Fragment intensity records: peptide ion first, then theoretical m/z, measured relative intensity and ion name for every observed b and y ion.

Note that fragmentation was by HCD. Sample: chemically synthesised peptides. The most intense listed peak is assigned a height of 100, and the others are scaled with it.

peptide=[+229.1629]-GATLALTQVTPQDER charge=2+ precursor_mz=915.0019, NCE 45
(304.162 m/z, 100) [y2]
(643.398 m/z, 79) [b5]
(459.276 m/z, 75) [b3]
(572.361 m/z, 73) [b4]
(175.119 m/z, 61) [y1]
(358.229 m/z, 45) [b2]
(287.192 m/z, 41) [b1]
(756.482 m/z, 25) [b6]
(644.300 m/z, 15) [y5]
(857.529 m/z, 8) [b7]
(419.188 m/z, 5) [y3]
(985.588 m/z, 4) [b8]
(745.348 m/z, 3) [y6]
(844.416 m/z, 2) [y7]
(1073.522 m/z, 2) [y9]
(547.247 m/z, 1) [y4]
(972.474 m/z, 1) [y8]
(1257.643 m/z, 1) [y11]

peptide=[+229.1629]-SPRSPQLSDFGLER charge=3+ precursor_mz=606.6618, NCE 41
(175.119 m/z, 100) [y1]
(599.325 m/z, 86) [b9(2+)]
(621.336 m/z, 85) [y5]
(701.370 m/z, 45) [b11(2+)]
(317.202 m/z, 32) [b1]
(823.394 m/z, 32) [y7]
(285.682 m/z, 25) [b3(2+)]
(936.479 m/z, 17) [y8]
(474.267 m/z, 16) [y4]
(1161.590 m/z, 16) [y10]
(441.753 m/z, 13) [b6(2+)]
(672.859 m/z, 12) [b10(2+)]
(736.362 m/z, 12) [y6]
(1248.622 m/z, 8) [y11]
(304.162 m/z, 7) [y2]
(498.295 m/z, 7) [b7(2+)]
(751.392 m/z, 7) [y13(2+)]
(1197.642 m/z, 7) [b9]
(329.198 m/z, 6) [b4(2+)]
(541.811 m/z, 6) [b8(2+)]
(757.912 m/z, 5) [b12(2+)]
(1064.537 m/z, 4) [y9]
(1401.732 m/z, 4) [b11]
(377.724 m/z, 3) [b5(2+)]
(570.356 m/z, 3) [b3]
(417.246 m/z, 2) [y3]
(581.299 m/z, 2) [y10(2+)]
(657.388 m/z, 2) [b4]
(754.441 m/z, 2) [b5]
(311.171 m/z, 1) [y5(2+)]

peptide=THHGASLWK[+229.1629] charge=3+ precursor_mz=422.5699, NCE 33
(376.276 m/z, 100) [y1]
(562.355 m/z, 71) [y2]
(376.173 m/z, 13) [b3]
(239.114 m/z, 9) [b2]
(591.263 m/z, 9) [b6]
(504.231 m/z, 8) [b5]
(296.135 m/z, 6) [b6(2+)]
(252.619 m/z, 4) [b5(2+)]
(433.194 m/z, 3) [b4]
(704.347 m/z, 3) [b7]
(281.681 m/z, 2) [y2(2+)]
(675.439 m/z, 2) [y3]

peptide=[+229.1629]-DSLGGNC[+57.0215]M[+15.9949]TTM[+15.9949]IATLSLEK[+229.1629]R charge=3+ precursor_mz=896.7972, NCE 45
(773.399 m/z, 100) [b6]
(432.229 m/z, 81) [b2]
(345.197 m/z, 74) [b1]
(545.313 m/z, 73) [b3]
(659.356 m/z, 72) [b5]
(602.335 m/z, 66) [b4]
(175.119 m/z, 58) [y1]
(933.430 m/z, 48) [b7]
(1146.704 m/z, 44) [y8]
(532.377 m/z, 41) [y2]
(861.536 m/z, 31) [y5]
(1075.667 m/z, 30) [y7]
(974.620 m/z, 24) [y6]
(266.692 m/z, 22) [y2(2+)]
(1259.788 m/z, 15) [y9]
(487.813 m/z, 12) [y6(2+)]
(573.856 m/z, 9) [y8(2+)]
(387.755 m/z, 6) [y4(2+)]
(331.213 m/z, 5) [y3(2+)]
(538.337 m/z, 5) [y7(2+)]
(661.419 m/z, 4) [y3]
(1080.465 m/z, 4) [b8]

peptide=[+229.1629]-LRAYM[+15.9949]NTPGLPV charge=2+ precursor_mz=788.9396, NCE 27
(681.874 m/z, 100) [b10(2+)]
(215.139 m/z, 83) [y2]
(1362.740 m/z, 22) [b10]
(625.332 m/z, 21) [b9(2+)]
(482.297 m/z, 13) [y5]
(1095.582 m/z, 9) [b7]
(548.295 m/z, 7) [b7(2+)]
(730.400 m/z, 5) [b11(2+)]
(328.223 m/z, 2) [y3]
(1249.656 m/z, 2) [b9]
(343.254 m/z, 1) [b1]

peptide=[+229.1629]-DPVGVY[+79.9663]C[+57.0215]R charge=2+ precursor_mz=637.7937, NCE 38
(345.197 m/z, 100) [b1]
(175.119 m/z, 53) [y1]
(930.390 m/z, 39) [y7]
(697.408 m/z, 9) [b5]
(734.269 m/z, 9) [y5]
(541.318 m/z, 8) [b3]
(442.250 m/z, 4) [b2]
(335.150 m/z, 3) [y2]
(578.179 m/z, 3) [y3]
(465.699 m/z, 2) [y7(2+)]
(833.338 m/z, 2) [y6]
(940.438 m/z, 2) [b6]
(1100.469 m/z, 2) [b7]
(677.248 m/z, 1) [y4]